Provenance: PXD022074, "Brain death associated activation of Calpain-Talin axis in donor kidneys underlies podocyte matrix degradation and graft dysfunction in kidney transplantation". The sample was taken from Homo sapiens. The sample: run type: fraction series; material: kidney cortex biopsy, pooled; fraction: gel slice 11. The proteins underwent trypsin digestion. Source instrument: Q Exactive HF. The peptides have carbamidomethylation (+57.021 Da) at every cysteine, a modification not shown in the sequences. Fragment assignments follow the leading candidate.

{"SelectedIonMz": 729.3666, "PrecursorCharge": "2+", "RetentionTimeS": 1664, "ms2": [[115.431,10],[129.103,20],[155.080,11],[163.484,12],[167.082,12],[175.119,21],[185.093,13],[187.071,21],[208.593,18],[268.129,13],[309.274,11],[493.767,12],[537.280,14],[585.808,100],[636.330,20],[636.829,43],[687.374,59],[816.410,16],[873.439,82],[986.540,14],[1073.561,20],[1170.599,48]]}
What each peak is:
175.119	y1 +R
687.374	y6
816.410	y7 +E
873.439	y8 +G
986.540	y9 +L
493.767	y9^2
1073.561	y10 +S
537.280	y10^2
1170.599	y11 +P
585.808	y11^2
636.330	y12^2 +T
187.071	b2 +AD
155.080	internal-GP
167.082	internal-PS-18
185.093	internal-PS
Potential peptides:
#1 ADTPSLGEGPEKTR | 0.99
PTMs: none
Chemical formula: C60H100N18O24
Calculated mass: 1456.7158 Da
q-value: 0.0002
Source protein: Syntaxin-binding protein 2 (STXBP2, Q15833)
Protein positions: 214-227
Order not fixed by the main ion series: A1-D2, G9-T13